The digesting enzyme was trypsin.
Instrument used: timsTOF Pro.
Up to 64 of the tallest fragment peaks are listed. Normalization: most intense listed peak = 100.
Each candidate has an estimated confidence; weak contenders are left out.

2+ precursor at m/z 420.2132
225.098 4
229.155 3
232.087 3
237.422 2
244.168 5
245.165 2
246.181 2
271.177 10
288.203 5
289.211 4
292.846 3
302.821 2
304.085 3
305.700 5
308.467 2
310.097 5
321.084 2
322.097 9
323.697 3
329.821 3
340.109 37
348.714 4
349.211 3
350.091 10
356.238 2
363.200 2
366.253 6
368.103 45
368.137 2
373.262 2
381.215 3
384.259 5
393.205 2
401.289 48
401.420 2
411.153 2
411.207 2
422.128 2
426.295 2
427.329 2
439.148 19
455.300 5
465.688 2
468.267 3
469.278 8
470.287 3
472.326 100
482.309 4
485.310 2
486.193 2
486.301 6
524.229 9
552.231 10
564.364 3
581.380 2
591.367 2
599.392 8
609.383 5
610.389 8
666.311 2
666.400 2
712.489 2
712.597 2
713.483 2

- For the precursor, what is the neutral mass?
  838.412 Da, i.e. (m/z − 1.00728) × 2.

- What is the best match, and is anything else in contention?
  C(pyrocam)SHALIR, fairly high, 90%

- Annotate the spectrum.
  472.326 y4; 401.289 y3; 368.103 b3; 340.109 a3; 439.148 b4; 552.231 b5; 271.177 y2-NH3; 350.091 b3-H2O; 524.229 a5; 288.203 y2; 455.300 y4-NH3; 384.259 y3-NH3; 609.383 y5; 225.098 internal SH; 348.714 y6++; 411.207 parent-H2O++